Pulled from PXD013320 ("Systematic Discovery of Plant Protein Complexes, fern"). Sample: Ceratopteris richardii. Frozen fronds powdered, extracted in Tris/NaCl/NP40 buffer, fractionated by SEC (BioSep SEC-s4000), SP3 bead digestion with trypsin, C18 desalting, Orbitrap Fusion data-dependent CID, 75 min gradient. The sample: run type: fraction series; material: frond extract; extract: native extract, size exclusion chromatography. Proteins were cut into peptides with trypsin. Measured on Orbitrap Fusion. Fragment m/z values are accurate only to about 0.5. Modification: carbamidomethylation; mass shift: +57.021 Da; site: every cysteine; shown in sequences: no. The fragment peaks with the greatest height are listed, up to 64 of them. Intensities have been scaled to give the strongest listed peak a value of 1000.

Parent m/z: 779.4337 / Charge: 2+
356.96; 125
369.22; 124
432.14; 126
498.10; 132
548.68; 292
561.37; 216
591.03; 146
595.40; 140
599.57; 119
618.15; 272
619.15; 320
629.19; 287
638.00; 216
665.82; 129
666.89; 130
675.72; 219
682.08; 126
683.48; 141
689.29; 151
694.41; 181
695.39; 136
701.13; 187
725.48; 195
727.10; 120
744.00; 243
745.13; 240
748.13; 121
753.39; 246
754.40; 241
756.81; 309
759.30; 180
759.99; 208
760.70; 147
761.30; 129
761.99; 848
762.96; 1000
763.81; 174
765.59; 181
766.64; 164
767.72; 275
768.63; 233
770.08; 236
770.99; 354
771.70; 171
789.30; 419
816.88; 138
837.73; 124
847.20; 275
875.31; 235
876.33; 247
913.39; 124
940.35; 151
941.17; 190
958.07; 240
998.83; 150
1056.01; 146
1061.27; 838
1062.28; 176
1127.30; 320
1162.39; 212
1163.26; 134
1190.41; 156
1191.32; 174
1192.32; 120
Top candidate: VAIITGGASGIGEASVR (probable)
PTMs: none | Elemental formula: C66H116N20O23 | Calculated mass: 1556.8522 Da | Mass error: +0.4 ppm | Explained intensity: 12% | Backbone bonds with an ion: 7 of 16 | Protein match: Uncharacterized protein (KP509_17G054700, A0A8T2SXY6) | Position in protein: 12-28 | Taxon: Ceratopteris richardii | Residues the ladder does not order: V1-A2, I4-T5, G6-A8, S9-I11, A14-R17
Labelled peaks: a4 at 369.22, y4 at 432.14, b5 at 498.10, y5 at 561.37, y6 at 618.15, y14^2 at 638.00, b8 at 683.48, y15^2 at 694.41, y9 at 875.31, b11 at 940.35